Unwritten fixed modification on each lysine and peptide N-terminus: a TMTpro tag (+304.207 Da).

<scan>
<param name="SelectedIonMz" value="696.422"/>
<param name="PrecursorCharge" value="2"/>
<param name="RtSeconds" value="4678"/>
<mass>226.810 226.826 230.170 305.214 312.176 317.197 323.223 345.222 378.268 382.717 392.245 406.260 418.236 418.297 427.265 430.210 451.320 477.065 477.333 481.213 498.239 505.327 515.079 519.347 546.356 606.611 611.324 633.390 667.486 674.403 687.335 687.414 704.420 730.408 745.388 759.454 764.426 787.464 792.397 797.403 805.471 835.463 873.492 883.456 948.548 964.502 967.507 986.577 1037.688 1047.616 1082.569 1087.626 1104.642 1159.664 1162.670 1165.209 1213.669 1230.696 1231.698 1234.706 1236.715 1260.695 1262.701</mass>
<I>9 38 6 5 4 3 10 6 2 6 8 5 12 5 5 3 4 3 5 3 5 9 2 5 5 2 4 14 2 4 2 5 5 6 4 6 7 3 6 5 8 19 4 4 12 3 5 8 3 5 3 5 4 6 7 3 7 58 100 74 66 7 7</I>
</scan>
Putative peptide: TLNMALVGIR, 0.99
Explained intensity: 17%
Backbone bonds with an ion: 8 of 9
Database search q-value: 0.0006
From protein: Transcription-repair-coupling factor (mfd, Q6MGN1)
Taxon: Bdellovibrio bacteriovorus
Precursor neutral mass: 1390.829 Da
Ions assigned:
* 345.222 = y_3 +GIR
* 759.454 = y_7
* 873.492 = y_8 +N
* 986.577 = y_9 +L
* 406.260 = b_1 +T
* 519.347 = b_2 +L
* 633.390 = b_3 +N
* 764.426 = b_4 +M
* 835.463 = b_5 +A
* 948.548 = b_6 +L
* 1047.616 = b_7 +V
* 1104.642 = b_8 +G
* 427.265 = y_4-NH3
* 378.268 = a_1
* 687.414 = p-H2O++
* 305.214 = whole tag

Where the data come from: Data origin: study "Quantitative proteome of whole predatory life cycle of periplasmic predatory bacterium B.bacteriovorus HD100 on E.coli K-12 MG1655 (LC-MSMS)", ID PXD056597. Taxon: Bdellovibrio bacteriovorus HD100. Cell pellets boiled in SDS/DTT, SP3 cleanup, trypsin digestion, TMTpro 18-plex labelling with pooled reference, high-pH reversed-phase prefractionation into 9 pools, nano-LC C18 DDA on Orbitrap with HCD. Recorded for this sample: strain: HD100 and K-12 MG1655; material: cell pellet; genotype: wild type; medium: Ca/HEPES buffer. Protease used: trypsin. The instrument was Orbitrap Fusion Lumos.